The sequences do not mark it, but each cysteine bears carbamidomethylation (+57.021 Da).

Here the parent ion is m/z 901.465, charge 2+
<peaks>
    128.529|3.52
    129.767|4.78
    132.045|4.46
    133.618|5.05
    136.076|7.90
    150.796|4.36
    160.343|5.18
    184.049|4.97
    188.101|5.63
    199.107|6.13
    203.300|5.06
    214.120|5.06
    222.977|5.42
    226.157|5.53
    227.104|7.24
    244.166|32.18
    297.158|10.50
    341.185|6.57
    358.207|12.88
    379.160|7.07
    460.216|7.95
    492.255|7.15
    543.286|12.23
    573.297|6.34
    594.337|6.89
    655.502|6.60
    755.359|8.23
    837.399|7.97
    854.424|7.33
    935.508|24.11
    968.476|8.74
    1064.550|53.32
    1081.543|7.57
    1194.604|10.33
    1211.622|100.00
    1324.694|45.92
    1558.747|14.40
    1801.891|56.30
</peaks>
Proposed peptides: {"VGGTYLFENLNHVNPK": "99%"}
Elemental formula: C82H124N22O24
Explained intensity: 63%
Protein: HEAT repeat-containing protein 1 (LOC113501109, A0A7E5WB88)
Position in protein: 478-493
Residues the ladder does not order: V1-G3, T4-Y5, N9-N11, H12-V13, P15-K16
Fragment matches: 136.076 [imm Y], 214.120 [b3+], 226.157 [y2-H2O+], 244.166 [y2+], 297.158 [b4-H2O+], 341.185 [y3-NH3+], 358.207 [y3+], 379.160 [GGTY internal], 460.216 [b5-H2O+], 573.297 [b6-H2O+], 594.337 [y5+], 935.508 [y8+], 1064.550 [y9+], 1194.604 [y10-NH3+], 1211.622 [y10+], 1324.694 [y11+]

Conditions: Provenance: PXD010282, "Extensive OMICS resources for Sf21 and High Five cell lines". The study covers Spodoptera frugiperda and Trichoplusia ni. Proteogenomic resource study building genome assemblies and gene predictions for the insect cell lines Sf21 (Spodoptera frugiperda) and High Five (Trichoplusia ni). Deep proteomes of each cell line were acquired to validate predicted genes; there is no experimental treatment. Sample conditions: strain: High Five; material: cells; extract: tryptic peptides, high pH reversed-phase prefractionated; method: MaxQuant Andromeda peak list, HCD FTMS. Peptides were generated by digestion with trypsin. Charge deconvolution was applied to those fragments whose charge was readable.